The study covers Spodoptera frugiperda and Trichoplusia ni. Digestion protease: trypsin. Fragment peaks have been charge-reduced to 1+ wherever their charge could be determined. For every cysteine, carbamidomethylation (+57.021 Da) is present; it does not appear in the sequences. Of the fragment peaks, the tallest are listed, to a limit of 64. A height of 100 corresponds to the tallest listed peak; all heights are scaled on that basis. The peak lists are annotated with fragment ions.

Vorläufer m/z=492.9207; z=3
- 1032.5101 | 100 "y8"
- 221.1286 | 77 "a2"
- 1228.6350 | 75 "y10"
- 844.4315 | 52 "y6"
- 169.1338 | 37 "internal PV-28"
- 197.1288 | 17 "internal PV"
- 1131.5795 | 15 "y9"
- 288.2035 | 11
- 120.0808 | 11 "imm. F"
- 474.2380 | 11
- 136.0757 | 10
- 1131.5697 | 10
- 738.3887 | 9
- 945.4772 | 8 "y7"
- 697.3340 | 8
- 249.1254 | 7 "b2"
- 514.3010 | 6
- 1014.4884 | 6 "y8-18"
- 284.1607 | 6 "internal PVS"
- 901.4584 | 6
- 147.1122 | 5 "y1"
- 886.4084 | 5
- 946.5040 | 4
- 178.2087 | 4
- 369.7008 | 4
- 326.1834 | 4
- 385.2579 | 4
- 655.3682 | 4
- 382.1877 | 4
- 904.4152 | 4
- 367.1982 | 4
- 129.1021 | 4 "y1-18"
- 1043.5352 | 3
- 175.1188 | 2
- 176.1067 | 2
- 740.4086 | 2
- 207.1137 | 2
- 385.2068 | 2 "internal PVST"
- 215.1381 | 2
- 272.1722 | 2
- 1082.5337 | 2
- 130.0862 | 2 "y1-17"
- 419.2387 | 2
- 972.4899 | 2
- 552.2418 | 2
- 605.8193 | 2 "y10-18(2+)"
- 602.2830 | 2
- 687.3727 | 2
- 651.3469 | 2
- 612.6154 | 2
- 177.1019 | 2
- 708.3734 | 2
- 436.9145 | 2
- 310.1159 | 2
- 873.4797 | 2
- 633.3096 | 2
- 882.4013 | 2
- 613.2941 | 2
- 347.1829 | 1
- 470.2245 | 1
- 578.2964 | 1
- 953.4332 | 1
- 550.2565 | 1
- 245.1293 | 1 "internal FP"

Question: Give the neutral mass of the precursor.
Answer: 1475.740 Da, where the mass equals 3 times (m/z − 1.00728).

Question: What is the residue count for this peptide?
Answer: Residues: 12.

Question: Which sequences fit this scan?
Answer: TFPVSTPERWEK
ID confidence: secure, 99%